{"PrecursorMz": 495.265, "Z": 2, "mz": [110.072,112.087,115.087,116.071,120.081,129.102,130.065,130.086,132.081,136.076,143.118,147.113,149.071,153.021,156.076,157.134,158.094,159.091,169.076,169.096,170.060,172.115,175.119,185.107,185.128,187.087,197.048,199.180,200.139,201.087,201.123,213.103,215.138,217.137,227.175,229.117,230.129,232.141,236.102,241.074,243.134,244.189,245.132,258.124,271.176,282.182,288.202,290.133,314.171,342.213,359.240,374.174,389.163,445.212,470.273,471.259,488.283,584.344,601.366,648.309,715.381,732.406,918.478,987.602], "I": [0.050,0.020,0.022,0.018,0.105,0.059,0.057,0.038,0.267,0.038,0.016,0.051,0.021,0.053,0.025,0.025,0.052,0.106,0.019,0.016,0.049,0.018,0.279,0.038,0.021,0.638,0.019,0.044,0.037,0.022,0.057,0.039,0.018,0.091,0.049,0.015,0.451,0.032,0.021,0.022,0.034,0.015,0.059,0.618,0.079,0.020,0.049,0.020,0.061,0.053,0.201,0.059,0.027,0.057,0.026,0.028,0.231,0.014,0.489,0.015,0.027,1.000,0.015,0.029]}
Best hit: AWMLEALR [confident, 99%]
PTMs: none | Molecular formula: C45H72N12O11S | Calculated monoisotopic mass: 988.5164 Da | Explained intensity: 67% | Bond coverage: 7 of 7 | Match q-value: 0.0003 | Source protein: procollagen-proline 4-dioxygenase (LOC118282117, A0A2H1V446) | Position in protein: 191-198 | Taxon: Spodoptera frugiperda | Observed mass: 988.515 Da | Stretches of unproven order: none
Fragment ions: 175.119: y1, 288.202: y2, 359.240: y3, 488.283: y4, 601.366: y5, 732.406: y6, 918.478: y7, 258.124: b2, 389.163: b3, 158.094: y1-NH3, 271.176: y2-NH3, 342.213: y3-NH3, 470.273: y4-H2O, 471.259: y4-NH3, 584.344: y5-NH3, 715.381: y6-NH3, 230.129: a2, 157.134: AL-CO internal, 185.128: AL internal, 201.087: EA internal, 215.138: LE-CO internal, 217.137: ML-CO internal, 243.134: LE internal, 245.132: ML internal, 314.171: LEA internal, 374.174: MLE internal, 445.212: MLEA internal, 112.087: R-NH3 immonium, 159.091: W immonium

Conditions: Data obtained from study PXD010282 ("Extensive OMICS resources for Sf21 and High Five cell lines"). Species listed for the study: Spodoptera frugiperda and Trichoplusia ni. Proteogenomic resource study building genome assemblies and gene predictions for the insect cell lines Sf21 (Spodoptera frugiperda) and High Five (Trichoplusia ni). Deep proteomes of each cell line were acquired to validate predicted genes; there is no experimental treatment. Experimental condition: strain: Sf21; material: cells; extract: tryptic peptides, high pH reversed-phase prefractionated; method: MaxQuant Andromeda peak list, HCD FTMS. Digestion of the proteins employed trypsin. Fragment m/z values are singly charged equivalents where a charge could be assigned, and as recorded otherwise.